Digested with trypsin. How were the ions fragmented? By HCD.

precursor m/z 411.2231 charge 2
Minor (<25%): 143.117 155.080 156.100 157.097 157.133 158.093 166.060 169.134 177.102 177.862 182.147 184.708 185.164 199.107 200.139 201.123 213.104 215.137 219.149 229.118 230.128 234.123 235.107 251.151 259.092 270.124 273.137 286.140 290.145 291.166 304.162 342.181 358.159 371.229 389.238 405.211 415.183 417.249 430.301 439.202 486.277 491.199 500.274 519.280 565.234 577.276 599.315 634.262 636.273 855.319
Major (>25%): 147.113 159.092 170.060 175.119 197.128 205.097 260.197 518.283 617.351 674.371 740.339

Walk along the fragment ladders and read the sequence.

A neutral mass of 820.432 Da follows from the precursor at m/z 411.2231 with charge 2+.

Beginning at water plus a proton (19.018), read the y ions from the C-terminus:
y1 147.113: +128.095 = K
y2 260.197: +113.084 = L/I
y3 389.238: +129.041 = E
y4 518.283: +129.045 = E
y5 617.351: +99.068 = V
y6 674.371: +57.020 = G
Subtract the last y ion from the whole peptide (MH+): 147.07 = F

The b ions, taken from the N-terminus, build up from a proton (1.007):
b2 205.097: +204.090 = possibly F + G (order not shown)
b3 304.162: +99.065 = V

Sequence matched: FGVEELK (theoretical mass 820.433 Da). The mass differences alone cannot distinguish L from I.

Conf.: very high
Ion assignments:
y1 147.113
y2 260.197
y3 389.238
y4 518.283
y5 617.351
y6 674.371
b2 205.097
b3 304.162
y3-H2O 371.229
y4-H2O 500.274
a2 177.102
GVE internal 286.140
VEE internal 358.159
GVEE internal 415.183